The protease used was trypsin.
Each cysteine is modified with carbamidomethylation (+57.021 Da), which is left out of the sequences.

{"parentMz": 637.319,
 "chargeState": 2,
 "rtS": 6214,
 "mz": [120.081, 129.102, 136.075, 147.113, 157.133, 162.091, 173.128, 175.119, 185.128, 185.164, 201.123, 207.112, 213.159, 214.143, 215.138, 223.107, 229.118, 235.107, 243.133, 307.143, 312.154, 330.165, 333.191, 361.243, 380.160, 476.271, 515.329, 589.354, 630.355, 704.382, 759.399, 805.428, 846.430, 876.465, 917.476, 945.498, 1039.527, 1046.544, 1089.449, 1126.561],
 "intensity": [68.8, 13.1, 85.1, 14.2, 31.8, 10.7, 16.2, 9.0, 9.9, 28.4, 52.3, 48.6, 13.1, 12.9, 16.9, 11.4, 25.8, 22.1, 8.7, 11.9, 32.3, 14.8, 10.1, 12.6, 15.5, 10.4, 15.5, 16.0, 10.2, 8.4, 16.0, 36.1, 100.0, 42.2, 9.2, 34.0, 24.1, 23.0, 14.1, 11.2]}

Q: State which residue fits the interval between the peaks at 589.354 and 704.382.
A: The residue mass of asparagine (N) with deamidation is 115.027, which matches the gap of 115.028.

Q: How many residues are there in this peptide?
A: 11 residues in total.

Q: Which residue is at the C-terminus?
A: Lysine, K.

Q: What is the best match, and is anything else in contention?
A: FSYATN(deam)IDTIK [99%]

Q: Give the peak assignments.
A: Y immonium at 136.075, F immonium at 120.081, int(N(deam)I-CO) at 201.123, a2 at 207.112, y8 at 876.465, y7 at 805.428, int(TN(deam)I-H2O) at 312.154, int(N(deam)I) at 229.118, y9 at 1039.527, b2 at 235.107, int(TI) at 215.138, y5 at 589.354, b3-H2O at 380.160, int(TN(deam)I) at 330.165, y1 at 147.113, y1-H2O at 129.102, y3 at 361.243, y10 at 1126.561, y4 at 476.271, y6 at 704.382

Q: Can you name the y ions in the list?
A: y1, y3, y4, y5, y6, y7, y8, y9 and y10.

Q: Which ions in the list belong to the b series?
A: b2.

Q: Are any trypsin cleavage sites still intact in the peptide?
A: There are none.